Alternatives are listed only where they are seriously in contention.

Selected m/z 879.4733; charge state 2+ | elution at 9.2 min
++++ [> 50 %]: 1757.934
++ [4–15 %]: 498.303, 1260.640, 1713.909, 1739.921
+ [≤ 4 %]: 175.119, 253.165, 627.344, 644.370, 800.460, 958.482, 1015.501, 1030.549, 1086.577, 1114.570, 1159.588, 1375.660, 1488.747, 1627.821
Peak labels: precursor at 1757.934 | y12 at 1260.640 | b4 at 498.303 | b10 at 1114.570 | y6 at 644.370 | y1 at 175.119 | y8 at 800.460 | b2-NH3 at 253.165 | a10 at 1086.577 | y10 at 1030.549 | y14 at 1488.747 | b8 at 958.482 | b9 at 1015.501 | y13 at 1375.660 | y6-NH3 at 627.344 | y11 at 1159.588 | y15-NH3 at 1627.821
Match: IRLDTETEGVPSTAIR, 99%
Mods: none
Molecular formula: C74H128N22O27
Bond coverage: 9 of 15
Measured neutral mass: 1756.932 Da
Residues the ladder does not order: I1-R2, T7-E8, P11-I15

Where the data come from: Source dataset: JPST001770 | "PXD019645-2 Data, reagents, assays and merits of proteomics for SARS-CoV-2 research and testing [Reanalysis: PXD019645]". Protease for the digest: trypsin. Mass spectrometer: Orbitrap Fusion Lumos.